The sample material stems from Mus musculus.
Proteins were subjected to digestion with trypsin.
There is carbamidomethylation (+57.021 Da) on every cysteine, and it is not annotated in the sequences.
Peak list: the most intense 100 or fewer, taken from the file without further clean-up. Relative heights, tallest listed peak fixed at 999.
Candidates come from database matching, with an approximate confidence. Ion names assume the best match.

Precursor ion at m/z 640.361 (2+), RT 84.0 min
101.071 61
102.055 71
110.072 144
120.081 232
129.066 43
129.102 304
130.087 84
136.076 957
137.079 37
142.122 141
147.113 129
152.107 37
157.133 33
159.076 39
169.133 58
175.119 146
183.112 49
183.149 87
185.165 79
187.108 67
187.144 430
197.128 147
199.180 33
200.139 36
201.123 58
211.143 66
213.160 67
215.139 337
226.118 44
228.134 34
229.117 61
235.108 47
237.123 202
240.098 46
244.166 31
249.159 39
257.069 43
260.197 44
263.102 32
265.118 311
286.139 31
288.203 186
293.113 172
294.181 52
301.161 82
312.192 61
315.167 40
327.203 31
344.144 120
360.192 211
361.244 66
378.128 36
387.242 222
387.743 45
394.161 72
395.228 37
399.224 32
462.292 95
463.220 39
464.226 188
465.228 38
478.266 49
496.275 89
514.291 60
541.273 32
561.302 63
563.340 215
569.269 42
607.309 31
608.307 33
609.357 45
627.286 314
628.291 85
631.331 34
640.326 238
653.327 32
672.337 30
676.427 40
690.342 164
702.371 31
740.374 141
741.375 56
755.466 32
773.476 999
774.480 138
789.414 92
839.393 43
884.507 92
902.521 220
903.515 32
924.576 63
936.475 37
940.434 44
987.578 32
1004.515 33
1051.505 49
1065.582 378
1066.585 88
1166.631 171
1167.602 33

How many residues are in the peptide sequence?
11 residues.

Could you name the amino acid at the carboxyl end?
Lysine, i.e. K.

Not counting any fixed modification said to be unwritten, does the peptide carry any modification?
Nope.

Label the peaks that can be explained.
y1 +K (147.113); y2 +L (260.197); y3 +T (361.244); y4 +T (462.292); y5 +T (563.340); y6 +I (676.427); y7 +P (773.476); y7(2+) (387.242); y8 +E (902.521); y9 +Y (1065.582); y10 +T (1166.631); b2 +IT (215.139); y1-H2O (129.102); y1-NH3 (130.087); y7-H2O (755.466); y8-H2O (884.507); b2-H2O (197.128); b3-H2O (360.192); a2 (187.144); internal PI-CO (183.149); internal PI (211.143); internal TY-CO (237.123); internal TY (265.118); internal YE (293.113); internal PIT-H2O (294.181); internal PIT (312.192); internal TYE (394.161); imm(E) (102.055); imm(Y) (136.076); imm(Y) isotope (137.079); y7(2+) isotope (387.743); y7 isotope (774.480); y9 isotope (1066.585)

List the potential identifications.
{"ITYEPITTTLK": "secure, 99%"}
Another precursor seems to contribute: LDDFVETGDIR (2+), giving y1 (175.119); b2 (229.117); y2 (288.203); b3 (344.144); y5 (561.302); y6 (690.342); y7 (789.414); y8 (936.475); y9 (1051.505)